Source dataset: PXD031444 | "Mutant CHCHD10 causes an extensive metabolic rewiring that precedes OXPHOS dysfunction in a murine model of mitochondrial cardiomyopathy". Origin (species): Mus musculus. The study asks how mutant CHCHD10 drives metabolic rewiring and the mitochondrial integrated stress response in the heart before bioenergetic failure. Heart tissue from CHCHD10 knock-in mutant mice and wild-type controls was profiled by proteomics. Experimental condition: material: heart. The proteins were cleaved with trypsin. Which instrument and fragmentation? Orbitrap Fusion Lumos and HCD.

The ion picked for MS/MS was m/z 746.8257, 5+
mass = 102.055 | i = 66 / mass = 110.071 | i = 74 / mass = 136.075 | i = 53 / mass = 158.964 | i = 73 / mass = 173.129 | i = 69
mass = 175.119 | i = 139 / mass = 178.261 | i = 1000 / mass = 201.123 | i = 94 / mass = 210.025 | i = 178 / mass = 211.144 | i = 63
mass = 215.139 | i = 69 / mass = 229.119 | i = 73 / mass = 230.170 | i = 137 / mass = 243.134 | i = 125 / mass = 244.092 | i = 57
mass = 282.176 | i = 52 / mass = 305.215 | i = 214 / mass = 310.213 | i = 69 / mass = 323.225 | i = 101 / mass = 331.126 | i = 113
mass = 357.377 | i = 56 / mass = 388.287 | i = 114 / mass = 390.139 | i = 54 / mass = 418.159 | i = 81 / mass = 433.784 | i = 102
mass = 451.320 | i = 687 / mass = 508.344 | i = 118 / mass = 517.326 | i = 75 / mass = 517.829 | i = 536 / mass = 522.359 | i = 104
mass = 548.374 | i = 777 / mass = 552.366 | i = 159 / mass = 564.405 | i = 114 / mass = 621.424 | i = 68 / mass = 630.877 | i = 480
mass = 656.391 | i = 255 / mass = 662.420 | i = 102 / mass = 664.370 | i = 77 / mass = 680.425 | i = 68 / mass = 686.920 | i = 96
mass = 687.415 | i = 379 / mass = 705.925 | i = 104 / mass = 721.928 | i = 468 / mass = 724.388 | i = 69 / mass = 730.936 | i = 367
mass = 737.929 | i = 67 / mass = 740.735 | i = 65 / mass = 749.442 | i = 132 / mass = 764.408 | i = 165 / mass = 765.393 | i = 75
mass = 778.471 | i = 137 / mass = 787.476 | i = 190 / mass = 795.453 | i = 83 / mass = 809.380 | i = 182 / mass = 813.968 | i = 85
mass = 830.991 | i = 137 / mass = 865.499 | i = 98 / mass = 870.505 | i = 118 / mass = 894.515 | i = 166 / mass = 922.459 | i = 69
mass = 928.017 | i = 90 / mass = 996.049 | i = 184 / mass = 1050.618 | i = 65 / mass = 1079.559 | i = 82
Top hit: (+304.21)-EK(+304.21)PAPELSLSSQDLESVSK(+304.21)EDPK(+304.21) (99%)
PTMs: a TMTpro tag on the N-terminus, a TMTpro tag on K2, a TMTpro tag on K19 and a TMTpro tag on K23; Monoisotopic mass: 3729.0830 Da; Precursor mass error: +2.4 ppm; Intensity explained: 61%; Source protein: DNA fragmentation factor subunit alpha (Dffa, O54786); Residues: 247-269; Residues the ladder does not order: E1-K2, P3-A4, P5-E6, S11-Q12, S18-D21
Peak identities:
y_1: 451.320
y_2: 548.374
y_6++: 656.391
y_7++: 705.925
y_8++: 749.442
y_9++: 813.968
y_10++: 870.505
y_11++: 928.017
b_2++: 433.784
b_4++: 517.829
b_6++: 630.877
b_7++: 687.415
b_8++: 730.936
b_9++: 787.476
b_10++: 830.991
b_13++: 996.049
b_8-H2O++: 721.928
b_9-H2O++: 778.471
b_11-H2O++: 865.499
int. LS-CO: 173.129
int. LS: 201.123
int. EL-CO: 215.139
int. DL: 229.119
int. EL: 243.134
int. QD: 244.092
int. SQD: 331.126
int. SSQD: 418.159
int. SK(+304.21)ED: 764.408
immonium E: 102.055
whole tag: 305.215